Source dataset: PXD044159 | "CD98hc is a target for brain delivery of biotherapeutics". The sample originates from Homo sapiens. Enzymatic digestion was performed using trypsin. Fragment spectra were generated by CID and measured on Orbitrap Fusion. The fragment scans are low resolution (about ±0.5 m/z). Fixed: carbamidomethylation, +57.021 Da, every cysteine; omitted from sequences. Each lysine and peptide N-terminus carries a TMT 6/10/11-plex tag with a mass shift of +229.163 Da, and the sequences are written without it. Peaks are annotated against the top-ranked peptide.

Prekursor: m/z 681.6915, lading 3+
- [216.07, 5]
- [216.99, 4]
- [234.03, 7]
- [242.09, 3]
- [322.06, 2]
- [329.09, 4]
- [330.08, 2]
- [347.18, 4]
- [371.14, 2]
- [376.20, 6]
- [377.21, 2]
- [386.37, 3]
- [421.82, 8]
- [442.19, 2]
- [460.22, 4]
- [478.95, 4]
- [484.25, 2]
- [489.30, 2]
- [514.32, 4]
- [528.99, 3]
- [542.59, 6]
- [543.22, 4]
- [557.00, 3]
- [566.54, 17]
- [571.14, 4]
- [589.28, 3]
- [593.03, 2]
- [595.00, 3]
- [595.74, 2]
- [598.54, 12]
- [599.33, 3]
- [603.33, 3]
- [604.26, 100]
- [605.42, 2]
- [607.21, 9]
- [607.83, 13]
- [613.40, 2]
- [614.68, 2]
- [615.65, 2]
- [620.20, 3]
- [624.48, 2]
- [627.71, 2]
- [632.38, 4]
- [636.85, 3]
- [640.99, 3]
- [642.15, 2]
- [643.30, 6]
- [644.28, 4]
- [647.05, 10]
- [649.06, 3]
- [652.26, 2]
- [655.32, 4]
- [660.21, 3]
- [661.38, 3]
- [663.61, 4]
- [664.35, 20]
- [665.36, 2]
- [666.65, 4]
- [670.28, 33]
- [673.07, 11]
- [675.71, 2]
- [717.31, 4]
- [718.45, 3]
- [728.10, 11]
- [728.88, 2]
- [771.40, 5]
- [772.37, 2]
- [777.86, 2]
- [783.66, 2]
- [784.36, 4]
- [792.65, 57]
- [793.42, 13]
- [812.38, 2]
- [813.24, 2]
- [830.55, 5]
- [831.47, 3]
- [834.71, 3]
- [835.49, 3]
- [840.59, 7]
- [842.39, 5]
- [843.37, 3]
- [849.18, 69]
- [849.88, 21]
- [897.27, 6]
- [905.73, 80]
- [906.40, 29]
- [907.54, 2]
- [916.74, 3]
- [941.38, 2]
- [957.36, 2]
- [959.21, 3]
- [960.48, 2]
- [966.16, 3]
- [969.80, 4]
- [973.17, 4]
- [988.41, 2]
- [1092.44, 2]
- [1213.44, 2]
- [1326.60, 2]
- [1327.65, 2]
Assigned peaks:
216.07  y2-H2O
234.03  y2
347.18  y3
442.19  y4-H2O
460.22  y4
514.32  b3
589.28  y5
598.54  b9-H2O++
607.21  b9++
643.30  b4
717.31  y6
718.45  y6 isotope
728.10  b11++
771.40  b5
772.37  b5 isotope
792.65  b12++
830.55  y7
831.47  y7 isotope
842.39  b6
843.37  b6 isotope
849.18  b13++
905.73  b14++
1326.60  b10
1327.65  b10 isotope
Candidates: {"GQVEQANQELQELIQS": "90%"}
Modifications: only the fixed ones
Formula: C83[13C]4H144N23[15N]O32
Calculated mass: 2042.0483 Da
Bond coverage: 10 of 15
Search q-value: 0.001
Source protein: Laminin subunit beta-2 (LAMB2, P55268)
Species: Homo sapiens
Specificity: one end was not made by the enzyme
Order not shown by the fragments: G1-V3, N7-E9, Q15-S16